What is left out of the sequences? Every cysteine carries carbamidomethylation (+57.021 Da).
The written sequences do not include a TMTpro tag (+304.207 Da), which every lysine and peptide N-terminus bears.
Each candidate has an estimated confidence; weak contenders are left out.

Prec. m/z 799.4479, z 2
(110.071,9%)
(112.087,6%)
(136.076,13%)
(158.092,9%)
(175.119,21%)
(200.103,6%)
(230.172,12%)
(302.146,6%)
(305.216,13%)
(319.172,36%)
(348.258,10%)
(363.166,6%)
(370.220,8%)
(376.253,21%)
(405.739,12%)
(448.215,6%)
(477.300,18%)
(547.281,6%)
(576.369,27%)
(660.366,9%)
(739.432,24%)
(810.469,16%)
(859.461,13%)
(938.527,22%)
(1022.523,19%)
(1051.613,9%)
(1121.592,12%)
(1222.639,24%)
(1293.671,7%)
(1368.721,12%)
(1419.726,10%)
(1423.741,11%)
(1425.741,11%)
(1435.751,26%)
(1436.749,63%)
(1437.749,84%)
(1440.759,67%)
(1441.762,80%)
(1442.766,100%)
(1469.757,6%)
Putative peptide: ATVYAQLVESGR (0.99)
Precursor mass error: +1.0 ppm | Backbone bonds with an ion: 10 of 11 | From protein: Protein arginine N-methyltransferase 7 (PRMT7, Q9NVM4) | Location: 178-189 | Precursor neutral mass: 1596.881 Da
Interpreted peaks: 175.119: y1, 319.172: y3, 448.215: y4, 547.281: y5, 660.366: y6, 859.461: y8, 1022.523: y9, 1121.592: y10, 1222.639: y11, 376.253: b1, 477.300: b2, 576.369: b3, 739.432: b4, 810.469: b5, 938.527: b6, 1051.613: b7, 158.092: y1-NH3, 302.146: y3-NH3, 348.258: a1, 363.166: internal YAQ, 112.087: imm R-NH3, 136.076: imm Y, 305.216: intact tag

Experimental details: Derived from Homo sapiens. Conditions of this sample: material: cells. Protein cleavage by trypsin. Method used for fragmentation: HCD.